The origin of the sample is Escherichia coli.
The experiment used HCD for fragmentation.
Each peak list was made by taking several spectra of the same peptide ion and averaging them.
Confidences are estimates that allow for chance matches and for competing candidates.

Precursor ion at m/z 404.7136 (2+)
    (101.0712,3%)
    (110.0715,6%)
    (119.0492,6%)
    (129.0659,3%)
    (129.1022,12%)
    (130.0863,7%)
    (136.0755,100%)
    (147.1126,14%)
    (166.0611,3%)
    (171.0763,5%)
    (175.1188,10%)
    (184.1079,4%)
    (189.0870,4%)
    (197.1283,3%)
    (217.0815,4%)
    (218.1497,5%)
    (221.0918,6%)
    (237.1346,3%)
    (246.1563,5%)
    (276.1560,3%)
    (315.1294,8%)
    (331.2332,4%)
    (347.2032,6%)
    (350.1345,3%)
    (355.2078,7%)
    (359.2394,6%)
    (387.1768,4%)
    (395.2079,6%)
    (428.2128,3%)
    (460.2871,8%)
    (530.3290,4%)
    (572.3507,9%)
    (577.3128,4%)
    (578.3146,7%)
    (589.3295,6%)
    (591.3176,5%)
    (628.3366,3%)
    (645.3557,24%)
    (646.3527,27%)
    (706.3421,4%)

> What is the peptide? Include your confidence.
YN(+0.98)AQLAK
Estimated confidence: confident
Next best: none

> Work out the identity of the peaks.
101.0712 imm(Q) | 129.1022 y1-H2O | 130.0863 y1-NH3 | 136.0755 imm(Y) | 147.1126 y1 | 218.1497 y2 | 315.1294 N(+0.98)AQ internal | 331.2332 y3 | 350.1345 b3 | 428.2128 N(+0.98)AQL internal | 530.3290 y5 | 645.3557 y6

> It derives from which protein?
PTS system mannose-specific EIIAB component (manX, P69797), residues 49 to 55.

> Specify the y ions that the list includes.
y1, y2, y3, y5 and y6.

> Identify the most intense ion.
That peak, m/z 136.0755, is imm(Y): the immonium ion of tyrosine.